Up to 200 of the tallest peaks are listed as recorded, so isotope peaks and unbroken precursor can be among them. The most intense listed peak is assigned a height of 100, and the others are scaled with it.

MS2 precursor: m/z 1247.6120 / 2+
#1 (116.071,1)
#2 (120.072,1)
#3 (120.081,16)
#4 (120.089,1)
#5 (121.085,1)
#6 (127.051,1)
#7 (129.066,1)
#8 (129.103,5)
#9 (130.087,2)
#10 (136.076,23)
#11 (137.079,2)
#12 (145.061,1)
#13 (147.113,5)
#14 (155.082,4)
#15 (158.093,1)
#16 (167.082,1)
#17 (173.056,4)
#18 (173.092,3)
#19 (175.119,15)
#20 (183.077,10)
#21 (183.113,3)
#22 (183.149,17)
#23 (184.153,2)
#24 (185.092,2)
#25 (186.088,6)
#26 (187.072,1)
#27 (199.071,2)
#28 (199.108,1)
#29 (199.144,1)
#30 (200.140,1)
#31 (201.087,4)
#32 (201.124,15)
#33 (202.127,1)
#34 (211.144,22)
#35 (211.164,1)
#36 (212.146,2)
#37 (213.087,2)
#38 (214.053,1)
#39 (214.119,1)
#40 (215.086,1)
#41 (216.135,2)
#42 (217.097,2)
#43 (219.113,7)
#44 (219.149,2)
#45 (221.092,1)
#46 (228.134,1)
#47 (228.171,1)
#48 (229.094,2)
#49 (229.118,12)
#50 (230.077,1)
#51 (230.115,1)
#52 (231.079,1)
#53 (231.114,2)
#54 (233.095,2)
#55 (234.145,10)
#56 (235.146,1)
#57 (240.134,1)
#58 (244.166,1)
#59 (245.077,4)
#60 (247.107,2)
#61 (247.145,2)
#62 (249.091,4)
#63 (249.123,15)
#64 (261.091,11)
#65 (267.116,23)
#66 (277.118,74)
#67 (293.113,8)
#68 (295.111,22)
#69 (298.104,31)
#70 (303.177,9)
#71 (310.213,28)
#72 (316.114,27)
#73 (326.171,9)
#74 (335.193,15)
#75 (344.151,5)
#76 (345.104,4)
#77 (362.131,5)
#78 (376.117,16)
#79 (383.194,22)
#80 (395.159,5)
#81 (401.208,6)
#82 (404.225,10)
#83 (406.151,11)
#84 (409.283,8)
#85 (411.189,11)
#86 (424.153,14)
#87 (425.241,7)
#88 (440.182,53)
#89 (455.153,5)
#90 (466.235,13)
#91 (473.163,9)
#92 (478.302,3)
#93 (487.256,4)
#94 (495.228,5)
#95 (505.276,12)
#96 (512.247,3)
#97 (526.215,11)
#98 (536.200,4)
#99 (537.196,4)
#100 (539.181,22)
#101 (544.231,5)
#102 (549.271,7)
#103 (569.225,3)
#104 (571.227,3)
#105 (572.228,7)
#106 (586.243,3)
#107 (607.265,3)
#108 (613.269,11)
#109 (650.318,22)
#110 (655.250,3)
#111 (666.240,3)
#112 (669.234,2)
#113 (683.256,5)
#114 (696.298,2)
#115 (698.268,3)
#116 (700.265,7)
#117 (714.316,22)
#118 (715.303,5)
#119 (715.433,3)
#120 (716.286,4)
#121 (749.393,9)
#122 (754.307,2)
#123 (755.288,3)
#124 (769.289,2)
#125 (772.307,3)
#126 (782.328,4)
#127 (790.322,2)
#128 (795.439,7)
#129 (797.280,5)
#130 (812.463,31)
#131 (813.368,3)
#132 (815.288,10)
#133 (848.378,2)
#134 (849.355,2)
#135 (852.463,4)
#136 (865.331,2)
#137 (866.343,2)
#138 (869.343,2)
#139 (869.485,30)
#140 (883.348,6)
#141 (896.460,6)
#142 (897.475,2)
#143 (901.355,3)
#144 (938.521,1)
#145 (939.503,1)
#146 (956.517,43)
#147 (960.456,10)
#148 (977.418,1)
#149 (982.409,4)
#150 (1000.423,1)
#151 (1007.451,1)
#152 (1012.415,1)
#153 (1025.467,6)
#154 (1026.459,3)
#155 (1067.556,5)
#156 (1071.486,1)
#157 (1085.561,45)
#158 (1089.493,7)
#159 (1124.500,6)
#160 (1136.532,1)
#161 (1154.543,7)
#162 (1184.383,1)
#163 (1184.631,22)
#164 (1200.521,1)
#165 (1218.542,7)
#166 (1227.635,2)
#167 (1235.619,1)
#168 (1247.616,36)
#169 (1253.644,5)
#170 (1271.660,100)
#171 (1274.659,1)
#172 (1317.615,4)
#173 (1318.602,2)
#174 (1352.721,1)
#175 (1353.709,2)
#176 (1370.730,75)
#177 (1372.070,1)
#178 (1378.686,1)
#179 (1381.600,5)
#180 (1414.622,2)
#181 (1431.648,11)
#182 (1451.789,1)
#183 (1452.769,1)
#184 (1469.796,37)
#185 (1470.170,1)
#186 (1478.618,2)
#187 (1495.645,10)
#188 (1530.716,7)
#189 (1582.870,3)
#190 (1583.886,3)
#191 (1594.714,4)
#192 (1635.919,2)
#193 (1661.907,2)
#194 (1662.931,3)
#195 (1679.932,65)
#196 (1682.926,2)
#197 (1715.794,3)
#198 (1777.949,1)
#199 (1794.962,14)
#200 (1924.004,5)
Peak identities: 120.081 (Imm-F), 121.085 (Imm-F+i), 127.051 (internal SG-18), 136.076 (Imm-Y), 137.079 (Imm-Y+i), 145.061 (internal SG), 155.082 (internal GP), 158.093 (y1-17), 175.119 (y1), 183.149 (internal PI-28), 184.153 (internal PI-28+i), 185.092 (internal DP-28), 199.144 (internal VV), 201.124 (internal VE-28), 202.127 (internal VE-28+i), 211.144 (internal PI), 212.146 (internal PI+i), 213.087 (internal DP), 229.118 (internal VE), 230.115 (internal TQ), 233.095 (internal ME-28), 245.077 (internal ED), 249.123 (a2), 261.091 (internal ME), 267.116 (internal YM-28), 277.118 (b2), 293.113 (internal EY), 295.111 (internal YM), 303.177 (y2), 310.213 (internal PIV), 326.171 (internal DPI), 376.117 (internal MED), 404.225 (y3), 409.283 (internal PIVV), 424.153 (internal EYM), 425.241 (internal DPIV), 440.182 (b3), 505.276 (y4), 539.181 (internal YMED), 571.227 (b4), 700.265 (b5), 795.439 (y7-17), 797.280 (b6-18), 812.463 (y7), 815.288 (b6), 852.463 (y8-17), 869.485 (y8), 956.517 (y9), 1067.556 (y10-18), 1085.561 (y10), 1124.500 (b9), 1184.631 (y11), 1247.616 (prec^2), 1253.644 (y12-18), 1271.660 (y12), 1352.721 (y13-18), 1353.709 (y13-17), 1370.730 (y13), 1451.789 (y14-18), 1452.769 (y14-17), 1469.796 (y14), 1582.870 (y15), 1583.886 (y15+i), 1679.932 (y16), 1777.949 (y17-17), 1794.962 (y17), 1924.004 (y18)
Putative peptide: FEYMEDPIVVSVESGPPLTTQR (prob. 99%)
Calculated monoisotopic mass: 2493.2097 Da
Bond coverage: 18 of 21
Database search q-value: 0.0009

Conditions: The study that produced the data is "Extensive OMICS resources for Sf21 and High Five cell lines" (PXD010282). Organisms in this study: Spodoptera frugiperda and Trichoplusia ni. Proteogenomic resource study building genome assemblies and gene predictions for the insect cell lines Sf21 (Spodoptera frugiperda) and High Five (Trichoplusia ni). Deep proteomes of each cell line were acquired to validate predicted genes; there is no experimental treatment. The sample: strain: Sf21; material: cells; extract: tryptic peptides, high pH reversed-phase prefractionated; method: MaxQuant Andromeda peak list, HCD FTMS. The proteins had been digested by trypsin. Note that fragments of known charge are reported as if singly charged.